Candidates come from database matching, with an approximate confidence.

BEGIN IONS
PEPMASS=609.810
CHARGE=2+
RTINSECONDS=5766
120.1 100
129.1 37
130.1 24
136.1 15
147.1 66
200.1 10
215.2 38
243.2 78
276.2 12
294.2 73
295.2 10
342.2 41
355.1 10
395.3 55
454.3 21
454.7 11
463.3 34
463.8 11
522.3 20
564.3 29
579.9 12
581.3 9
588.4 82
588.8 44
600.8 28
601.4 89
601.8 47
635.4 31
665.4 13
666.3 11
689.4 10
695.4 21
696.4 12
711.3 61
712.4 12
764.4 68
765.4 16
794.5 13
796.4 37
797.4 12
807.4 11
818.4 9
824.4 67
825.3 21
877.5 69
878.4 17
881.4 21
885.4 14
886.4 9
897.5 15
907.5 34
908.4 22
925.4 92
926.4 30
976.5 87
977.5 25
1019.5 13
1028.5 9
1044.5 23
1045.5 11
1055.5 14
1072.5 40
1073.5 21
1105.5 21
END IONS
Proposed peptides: {"[Carbamyl]-RGFC[Carbamidomethyl]FITFK": "very low, 35%", "none of these": "moderate, 65%"}
Measured neutral mass: 1217.605 Da
Ion assignments:
m/z 120.1: immonium F
m/z 129.1: y1-H2O
m/z 147.1: y1
m/z 200.1: b1
m/z 276.2: y2-H2O
m/z 294.2: y2
m/z 395.3: y3
m/z 463.3: b7++
m/z 564.3: b4
m/z 600.8: precursor-H2O++
m/z 711.3: b5
m/z 712.4: b5 13C
m/z 807.4: b6-NH3
m/z 824.4: b6
m/z 825.3: b6 13C
m/z 897.5: a7
m/z 907.5: b7-H2O
m/z 925.4: b7
m/z 926.4: b7 13C
m/z 1019.5: y8
m/z 1055.5: b8-NH3
m/z 1072.5: b8
m/z 1073.5: b8 13C

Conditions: The sample material stems from Homo sapiens. Cleavage enzyme: trypsin. For these measurements the instrument was Orbitrap Fusion Lumos and fragmentation was done by HCD. Expect fragment mass errors of up to 0.5 m/z.